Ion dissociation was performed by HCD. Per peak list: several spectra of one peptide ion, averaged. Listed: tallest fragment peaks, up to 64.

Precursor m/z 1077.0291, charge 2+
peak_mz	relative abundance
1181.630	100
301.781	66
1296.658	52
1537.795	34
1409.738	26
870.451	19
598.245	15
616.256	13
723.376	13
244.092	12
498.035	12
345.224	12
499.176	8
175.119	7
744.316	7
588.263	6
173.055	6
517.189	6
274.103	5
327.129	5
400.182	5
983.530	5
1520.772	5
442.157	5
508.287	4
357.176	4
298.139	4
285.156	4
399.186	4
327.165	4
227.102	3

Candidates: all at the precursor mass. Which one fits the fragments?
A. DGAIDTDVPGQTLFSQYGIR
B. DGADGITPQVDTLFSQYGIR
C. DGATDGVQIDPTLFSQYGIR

C
Matching the b and y ions to the spectrum gives 9 for A, 8 for B and 15 for C.

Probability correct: 0.99
Assignments: b2 (173.055), y1 (175.119), b3 (244.092), int. TDG (274.103), int. GVQ (285.156), b4-H2O (327.129), y3 (345.224), int. QID (357.176), int. DGVQ (400.182), b5-H2O (442.157), b6-H2O (499.176), y4 (508.287), b6 (517.189), a7 (588.263), b7-H2O (598.245), b7 (616.256), y6 (723.376), b8 (744.316), y7 (870.451), y8 (983.530), y10 (1181.630), y11 (1296.658), y12 (1409.738), y13-NH3 (1520.772), y13 (1537.795)